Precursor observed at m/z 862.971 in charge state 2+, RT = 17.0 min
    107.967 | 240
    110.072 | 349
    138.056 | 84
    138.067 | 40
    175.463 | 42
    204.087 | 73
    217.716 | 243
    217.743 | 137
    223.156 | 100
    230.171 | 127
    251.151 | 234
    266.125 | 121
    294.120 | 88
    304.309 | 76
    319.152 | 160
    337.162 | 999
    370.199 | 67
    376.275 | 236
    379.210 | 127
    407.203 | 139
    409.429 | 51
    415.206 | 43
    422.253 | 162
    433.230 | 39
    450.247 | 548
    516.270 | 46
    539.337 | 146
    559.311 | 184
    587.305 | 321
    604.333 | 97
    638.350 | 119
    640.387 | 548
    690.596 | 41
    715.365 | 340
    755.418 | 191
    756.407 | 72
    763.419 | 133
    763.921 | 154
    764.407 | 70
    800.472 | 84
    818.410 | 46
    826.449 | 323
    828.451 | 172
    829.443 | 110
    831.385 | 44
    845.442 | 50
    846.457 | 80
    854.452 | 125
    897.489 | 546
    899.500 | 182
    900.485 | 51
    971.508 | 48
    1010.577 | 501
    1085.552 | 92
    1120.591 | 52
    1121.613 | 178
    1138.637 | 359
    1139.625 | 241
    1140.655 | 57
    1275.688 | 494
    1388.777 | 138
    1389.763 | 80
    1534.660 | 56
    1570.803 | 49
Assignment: AQHLHQLAADTYK[+229.1629], probability 0.99
Calculated monoisotopic mass: 1723.9209 Da | Intensity explained: 74% | Backbone bonds with an ion: 11 of 12 | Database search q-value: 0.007 | Neutral mass: 1723.927 Da
Ion assignments: 376.275 -> y1, 539.337 -> y2, 640.387 -> y3, 755.418 -> y4, 826.449 -> y5, 897.489 -> y6, 1010.577 -> y7, 1138.637 -> y8, 1275.688 -> y9, 638.350 -> y9++, 1388.777 -> y10, 763.419 -> y11++, 337.162 -> b3, 450.247 -> b4, 587.305 -> b5, 715.365 -> b6, 828.451 -> b7, 1085.552 -> b10, 1121.613 -> y8-NH3, 319.152 -> b3-H2O, 422.253 -> a4, 559.311 -> a5, 854.452 -> precursor-NH3++, 223.156 -> HL-CO internal, 251.151 -> HL internal, 266.125 -> QH internal, 379.210 -> QHL internal, 516.270 -> QHLH internal, 110.072 -> immonium H, 230.171 -> tag ion, 763.921 -> y11++ iso1

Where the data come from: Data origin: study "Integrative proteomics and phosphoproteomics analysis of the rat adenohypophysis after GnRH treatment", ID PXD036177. Taxon: Rattus norvegicus. Sample details: material: adenohypophysis; multiplexed conditions: negative control and GnRH (gonadorelin) treated. Peptides were generated by digestion with trypsin. Spectra were recorded on Q Exactive HF using HCD fragmentation.